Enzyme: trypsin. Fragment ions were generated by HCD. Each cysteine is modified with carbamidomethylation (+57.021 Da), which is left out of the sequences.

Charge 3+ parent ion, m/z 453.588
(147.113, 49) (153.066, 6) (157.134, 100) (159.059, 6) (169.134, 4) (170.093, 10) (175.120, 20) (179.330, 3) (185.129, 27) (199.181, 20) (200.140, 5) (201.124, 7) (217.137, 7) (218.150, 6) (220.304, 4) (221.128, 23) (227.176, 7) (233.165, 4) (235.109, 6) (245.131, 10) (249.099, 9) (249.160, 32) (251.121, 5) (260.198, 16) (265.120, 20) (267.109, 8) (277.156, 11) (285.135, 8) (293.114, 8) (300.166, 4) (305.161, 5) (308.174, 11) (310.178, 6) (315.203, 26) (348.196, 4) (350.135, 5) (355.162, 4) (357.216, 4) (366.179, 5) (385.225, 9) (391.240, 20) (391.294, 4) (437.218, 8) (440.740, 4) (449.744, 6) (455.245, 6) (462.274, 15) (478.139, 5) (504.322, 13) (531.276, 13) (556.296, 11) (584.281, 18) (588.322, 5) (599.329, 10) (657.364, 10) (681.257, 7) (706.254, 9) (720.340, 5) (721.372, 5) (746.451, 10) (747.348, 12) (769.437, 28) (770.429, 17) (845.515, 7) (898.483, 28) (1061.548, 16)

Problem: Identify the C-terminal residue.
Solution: The residue is lysine (K).

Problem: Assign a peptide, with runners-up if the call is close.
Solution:
1. ALIYEGLHFPAK - 0.99

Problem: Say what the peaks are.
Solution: 157.134 (a2) | 147.113 (y1) | 249.160 (internal-IY-CO) | 898.483 (y8) | 769.437 (y7) | 185.129 (b2) | 315.203 (y3) | 199.181 (internal-LI-CO) | 265.120 (internal-YE-CO) | 1061.548 (y9) | 462.274 (y4) | 531.276 (y9^2) | 308.174 (internal-GLH) | 277.156 (internal-IY) | 599.329 (y5) | 245.131 (internal-FP) | 385.225 (y7^2) | 437.218 (internal-EGLH) | 293.114 (internal-YE) | 285.135 (internal-HF) | 227.176 (internal-LI) | 201.124 (y2-NH3) | 449.744 (y8^2) | 218.150 (y2) | 350.135 (internal-YEG) | 200.140 (y2-H2O) | 440.740 (y8-H2O^2) | 300.166 (y5^2) | 348.196 (y6-NH3^2)
Likely co-fragmented peptide: NMEHVELIMLK [z=3] - 260.198 (y2) | 391.240 (y3) | 504.322 (y4) | 746.451 (y6) | 845.515 (y7)